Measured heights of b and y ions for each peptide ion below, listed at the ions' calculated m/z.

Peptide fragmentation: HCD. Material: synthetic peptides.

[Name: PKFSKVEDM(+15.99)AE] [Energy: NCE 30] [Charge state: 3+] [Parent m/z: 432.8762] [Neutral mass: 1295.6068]
148.060 : 999 = y1
466.248 : 769 = b8++
226.155 : 490 = b2
539.766 : 450 = b9++
219.098 : 150 = y2
373.223 : 140 = b3
575.284 : 130 = b10++
294.679 : 70 = b5++
588.350 : 70 = b5
408.734 : 60 = b7++
460.255 : 60 = b4
344.213 : 50 = b6++
816.461 : 50 = b7
687.419 : 40 = b6
924.398 : 40 = y8
931.488 : 30 = b8
//

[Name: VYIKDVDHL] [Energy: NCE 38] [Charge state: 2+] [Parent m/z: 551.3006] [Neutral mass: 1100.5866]
269.161 : 999 = y2
726.378 : 909 = y6
263.139 : 689 = b2
598.283 : 559 = y5
839.462 : 400 = y7
384.188 : 380 = y3
363.693 : 330 = y6++
132.102 : 220 = y1
483.256 : 170 = y4
619.345 : 140 = b5
1002.525 : 120 = y8
833.440 : 110 = b7
//

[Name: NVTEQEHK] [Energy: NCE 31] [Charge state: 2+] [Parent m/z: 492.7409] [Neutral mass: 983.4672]
771.363 : 999 = y6
214.119 : 170 = b2
284.172 : 140 = y2
670.315 : 140 = y5
386.185 : 80 = y6++
541.273 : 80 = y4
435.719 : 60 = y7++
147.113 : 50 = y1
413.214 : 40 = y3
315.166 : 30 = b3
870.432 : 30 = y7
838.369 : 10 = b7
//

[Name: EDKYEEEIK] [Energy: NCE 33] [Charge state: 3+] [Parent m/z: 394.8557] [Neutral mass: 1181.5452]
147.113 : 999 = y1
260.197 : 654 = y2
518.282 : 223 = y4
389.239 : 139 = y3
647.325 : 120 = y5
810.388 : 113 = y6
536.235 : 31 = b4
794.320 : 15 = b6
//

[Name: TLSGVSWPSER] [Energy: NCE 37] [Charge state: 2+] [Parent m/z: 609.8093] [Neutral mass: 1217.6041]
1004.480 : 999 = y9
761.358 : 599 = y6
488.246 : 410 = y4
215.139 : 260 = b2
917.448 : 250 = y8
674.326 : 180 = y5
175.119 : 170 = y1
860.426 : 90 = y7
302.171 : 30 = b3
359.193 : 30 = b4
391.194 : 30 = y3
304.162 : 20 = y2
//

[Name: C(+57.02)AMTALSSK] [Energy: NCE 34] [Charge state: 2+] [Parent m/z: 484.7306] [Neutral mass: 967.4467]
737.386 : 999 = y7
232.075 : 935 = b2
321.177 : 779 = y3
606.346 : 650 = y6
147.113 : 428 = y1
234.145 : 405 = y2
434.261 : 404 = y4
505.298 : 309 = y5
808.423 : 235 = y8
363.116 : 159 = b3
//

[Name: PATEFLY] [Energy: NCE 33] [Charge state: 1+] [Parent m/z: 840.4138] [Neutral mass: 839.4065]
399.187 : 999 = b4
546.256 : 669 = b5
270.145 : 599 = b3
169.097 : 470 = b2
659.340 : 150 = b6
295.165 : 110 = y2
//

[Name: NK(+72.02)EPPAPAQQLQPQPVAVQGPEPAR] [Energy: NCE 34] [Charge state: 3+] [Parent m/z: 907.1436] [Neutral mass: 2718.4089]
1345.722 : 999 = y13
1120.611 : 792 = y11
444.209 : 388 = b3
175.119 : 325 = y1
315.166 : 324 = b2
709.352 : 276 = b6
924.490 : 149 = y9
626.326 : 129 = y6
853.453 : 118 = y8
343.209 : 111 = y3
754.384 : 99 = y7
560.809 : 98 = y11++
1473.781 : 90 = y14
246.156 : 86 = y2
1005.500 : 85 = b9
877.441 : 78 = b8
1374.701 : 77 = b12
1138.611 : 76 = y22++
569.304 : 62 = y5
1248.670 : 55 = y12
1133.559 : 54 = b10
1586.865 : 51 = y15
403.706 : 39 = b7++
1246.643 : 31 = b11
503.254 : 28 = b9++
285.156 : 28 = y5++
1023.558 : 27 = y10
567.283 : 26 = b10++
//

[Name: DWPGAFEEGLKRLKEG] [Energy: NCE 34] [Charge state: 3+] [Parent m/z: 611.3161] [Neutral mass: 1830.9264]
765.917 : 999 = y14++
717.391 : 360 = y13++
302.114 : 170 = b2
688.880 : 100 = y12++
653.362 : 90 = y11++
900.562 : 80 = y8
1029.605 : 50 = y9
515.306 : 40 = y9++
579.828 : 40 = y10++
602.362 : 40 = y5
730.457 : 40 = y6
450.785 : 30 = y8++
1158.648 : 30 = y10
333.177 : 20 = y3
446.261 : 10 = y4
843.541 : 10 = y7
1305.716 : 10 = y11
//

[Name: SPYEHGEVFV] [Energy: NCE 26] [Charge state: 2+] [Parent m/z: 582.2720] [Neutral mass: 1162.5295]
899.389 : 999 = b8
265.155 : 490 = y2
1046.458 : 330 = b9
800.321 : 320 = b7
450.198 : 200 = b8++
118.086 : 170 = y1
523.733 : 120 = b9++
400.664 : 80 = b7++
538.756 : 50 = y9++
614.257 : 50 = b5
979.452 : 50 = y8
185.092 : 30 = b2
671.278 : 30 = b6
364.223 : 10 = y3
477.198 : 10 = b4
687.346 : 10 = y6
//

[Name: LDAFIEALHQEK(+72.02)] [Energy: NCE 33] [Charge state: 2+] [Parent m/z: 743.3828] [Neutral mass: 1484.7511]
229.118 : 999 = b2
300.155 : 817 = b3
926.458 : 584 = y7
613.294 : 565 = y4
1039.542 : 534 = y8
797.415 : 325 = y6
447.224 : 250 = b4
219.134 : 221 = y1
110.071 : 201 = immonium H
1186.610 : 198 = y9
726.378 : 142 = y5
1257.647 : 142 = y10
476.235 : 125 = y3
1372.674 : 96 = y11
520.275 : 37 = y8++
760.388 : 36 = b7
1267.632 : 29 = b11
1138.589 : 29 = b10
560.308 : 16 = b5
689.350 : 15 = b6
//

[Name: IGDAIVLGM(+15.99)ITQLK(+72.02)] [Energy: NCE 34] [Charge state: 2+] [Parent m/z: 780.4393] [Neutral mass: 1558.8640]
286.140 : 999 = b3
357.177 : 670 = b4
470.261 : 560 = b5
569.329 : 323 = b6
171.113 : 170 = b2
682.413 : 113 = b7
1446.787 : 99 = y13
//

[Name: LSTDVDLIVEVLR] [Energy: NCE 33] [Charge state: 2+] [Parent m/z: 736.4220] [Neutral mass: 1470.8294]
956.578 : 999 = y8
728.466 : 536 = y6
615.382 : 522 = y5
841.551 : 446 = y7
1055.646 : 324 = y9
1170.673 : 324 = y10
1271.721 : 272 = y11
201.123 : 230 = b2
1358.753 : 179 = y12
516.314 : 172 = y4
175.119 : 163 = y1
417.198 : 148 = b4
387.271 : 118 = y3
288.203 : 64 = y2
631.293 : 48 = b6
516.266 : 44 = b5
744.377 : 29 = b7
302.171 : 9 = b3
//

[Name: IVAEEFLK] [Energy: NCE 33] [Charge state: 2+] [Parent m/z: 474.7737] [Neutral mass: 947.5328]
736.388 : 999 = y6
835.456 : 335 = y7
407.265 : 234 = y3
213.160 : 200 = b2
260.197 : 200 = y2
536.308 : 165 = y4
147.113 : 150 = y1
665.350 : 101 = y5
689.350 : 23 = b6
284.197 : 11 = b3
413.239 : 5 = b4
//